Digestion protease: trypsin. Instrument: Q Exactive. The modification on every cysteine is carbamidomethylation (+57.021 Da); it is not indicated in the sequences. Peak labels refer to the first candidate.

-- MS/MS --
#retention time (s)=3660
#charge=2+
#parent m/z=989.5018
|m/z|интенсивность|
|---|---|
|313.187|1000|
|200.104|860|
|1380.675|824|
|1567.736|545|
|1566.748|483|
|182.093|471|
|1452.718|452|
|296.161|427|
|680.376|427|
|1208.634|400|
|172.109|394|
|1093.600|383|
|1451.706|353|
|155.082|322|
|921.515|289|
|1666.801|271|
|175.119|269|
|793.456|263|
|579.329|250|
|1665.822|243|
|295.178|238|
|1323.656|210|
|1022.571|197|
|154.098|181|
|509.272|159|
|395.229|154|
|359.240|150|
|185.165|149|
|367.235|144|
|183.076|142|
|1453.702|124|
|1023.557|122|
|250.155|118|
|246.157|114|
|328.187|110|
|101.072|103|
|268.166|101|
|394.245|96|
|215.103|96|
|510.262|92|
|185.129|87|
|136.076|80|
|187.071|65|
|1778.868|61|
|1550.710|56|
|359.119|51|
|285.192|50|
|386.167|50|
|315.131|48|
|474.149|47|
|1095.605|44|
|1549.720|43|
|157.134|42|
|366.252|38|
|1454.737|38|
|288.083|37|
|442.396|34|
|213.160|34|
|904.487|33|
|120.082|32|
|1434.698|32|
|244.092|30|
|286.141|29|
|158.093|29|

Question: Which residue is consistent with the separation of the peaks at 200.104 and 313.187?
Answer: That is a gap of 113.083, so it matches leucine or isoleucine (L/I) (residue mass 113.084).

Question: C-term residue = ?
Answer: Arginine, symbol R.

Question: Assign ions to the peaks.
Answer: [(175.119, "y1 +R"), (246.157, "y2 +A"), (359.240, "y3 +L"), (579.329, "y5 +GY"), (680.376, "y6 +T"), (793.456, "y7 +I"), (921.515, "y8 +Q"), (1022.571, "y9 +T"), (1093.600, "y10 +A"), (1208.634, "y11 +D"), (1323.656, "y12 +D"), (1380.675, "y13 +G"), (1451.706, "y14 +A"), (1566.748, "y15 +D"), (1665.822, "y16 +V"), (200.104, "b2 +QA"), (313.187, "b3 +L"), (158.093, "y1-NH3"), (904.487, "y8-NH3"), (1434.698, "y14-NH3"), (1549.720, "y15-NH3"), (182.093, "b2-H2O"), (183.076, "b2-NH3"), (295.178, "b3-H2O"), (296.161, "b3-NH3"), (394.245, "b4-H2O"), (395.229, "b4-NH3"), (509.272, "b5-H2O"), (510.262, "b5-NH3"), (101.072, "a1"), (172.109, "a2"), (285.192, "a3"), (157.134, "internal AL-CO"), (185.129, "internal AL"), (185.165, "internal LV-CO"), (187.071, "internal DA"), (213.160, "internal LV"), (215.103, "internal VD"), (244.092, "internal DAG"), (286.141, "internal VDA"), (288.083, "internal GDD"), (328.187, "internal LVD"), (359.119, "internal DAGD"), (136.076, "immonium Y"), (1452.718, "y14 isotope"), (1550.710, "y15-NH3 isotope")]

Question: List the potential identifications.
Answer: QALVDAGDDATQITGYLAR, 99%

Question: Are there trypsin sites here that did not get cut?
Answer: Missed cleavages: none.

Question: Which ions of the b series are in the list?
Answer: b2 and b3.

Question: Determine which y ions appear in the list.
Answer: y1, y2, y3, y5, y6, y7, y8, y9, y10, y11, y12, y13, y14, y15 and y16.